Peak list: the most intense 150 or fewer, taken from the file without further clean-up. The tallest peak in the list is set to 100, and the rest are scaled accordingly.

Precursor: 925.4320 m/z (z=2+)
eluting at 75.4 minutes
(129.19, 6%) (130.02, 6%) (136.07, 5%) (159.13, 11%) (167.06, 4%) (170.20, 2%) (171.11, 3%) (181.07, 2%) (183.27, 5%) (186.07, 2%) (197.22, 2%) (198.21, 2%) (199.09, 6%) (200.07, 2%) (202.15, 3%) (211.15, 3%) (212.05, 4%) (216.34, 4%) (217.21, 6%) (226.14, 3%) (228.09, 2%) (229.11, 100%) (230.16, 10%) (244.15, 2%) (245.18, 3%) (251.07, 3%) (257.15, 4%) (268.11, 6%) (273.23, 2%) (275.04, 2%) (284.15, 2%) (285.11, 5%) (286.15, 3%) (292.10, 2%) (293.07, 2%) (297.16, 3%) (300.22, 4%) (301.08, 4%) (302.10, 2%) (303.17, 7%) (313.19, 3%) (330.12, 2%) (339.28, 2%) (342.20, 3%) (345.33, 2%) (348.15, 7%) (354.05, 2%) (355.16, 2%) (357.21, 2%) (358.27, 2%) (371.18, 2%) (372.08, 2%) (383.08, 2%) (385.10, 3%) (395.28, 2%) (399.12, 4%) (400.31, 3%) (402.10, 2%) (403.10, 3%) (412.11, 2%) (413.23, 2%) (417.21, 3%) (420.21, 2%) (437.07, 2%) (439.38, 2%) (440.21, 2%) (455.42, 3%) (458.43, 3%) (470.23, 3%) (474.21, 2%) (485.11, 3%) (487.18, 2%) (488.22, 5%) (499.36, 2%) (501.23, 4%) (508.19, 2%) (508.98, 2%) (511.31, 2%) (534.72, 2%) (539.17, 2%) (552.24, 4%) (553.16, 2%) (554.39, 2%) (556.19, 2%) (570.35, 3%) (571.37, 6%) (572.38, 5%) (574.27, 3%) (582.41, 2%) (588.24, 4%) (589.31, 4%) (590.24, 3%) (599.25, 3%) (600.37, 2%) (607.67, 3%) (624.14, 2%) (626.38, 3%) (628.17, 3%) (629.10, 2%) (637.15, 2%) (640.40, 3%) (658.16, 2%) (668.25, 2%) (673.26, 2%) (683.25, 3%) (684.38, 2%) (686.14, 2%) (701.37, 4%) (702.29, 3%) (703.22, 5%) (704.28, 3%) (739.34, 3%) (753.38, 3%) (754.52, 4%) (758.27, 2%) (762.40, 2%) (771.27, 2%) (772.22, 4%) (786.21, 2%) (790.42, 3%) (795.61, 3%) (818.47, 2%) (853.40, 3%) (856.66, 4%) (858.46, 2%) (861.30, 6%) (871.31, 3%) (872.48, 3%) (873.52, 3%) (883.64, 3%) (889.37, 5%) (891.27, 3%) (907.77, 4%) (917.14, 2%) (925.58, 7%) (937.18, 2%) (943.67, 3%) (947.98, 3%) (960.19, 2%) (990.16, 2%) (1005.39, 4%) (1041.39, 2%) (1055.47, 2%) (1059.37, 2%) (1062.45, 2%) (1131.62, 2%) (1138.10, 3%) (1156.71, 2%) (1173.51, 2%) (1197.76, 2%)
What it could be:
#1 SGGTPTSMATNWTSEIPL (confidence 0.99)
Molecular formula: C79H124N20O29S; Theoretical neutral mass: 1848.8564 Da; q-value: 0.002; Protein: Isoform 2 of G patch domain-containing protein 2 (GPATCH2, Q9NW75-2); Protein positions: 359-376; Neutral mass: 1848.849 Da
Fragment annotation:
229.11 y2
342.20 y3
1131.62 y10
202.15 b3
303.17 b4
501.23 b6
588.24 b7
891.27 b10
1005.39 b11
285.11 b4-H2O
1173.51 b12-H2O
159.13 Imm-W

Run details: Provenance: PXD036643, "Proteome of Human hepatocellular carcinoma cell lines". The biological material was derived from Homo sapiens. The sample: run type: fraction series; strain: HCCLM3; material: cultured cells; health: hepatocellular carcinoma; medium: DMEM with 10% fetal bovine serum; extract: whole-cell lysate tryptic peptides, high-pH reversed-phase fractionated; fraction: 4. The peptides result from digestion with trypsin. MS/MS on Q Exactive HF, fragmentation by HCD. Fragment tolerance: 0.5 m/z.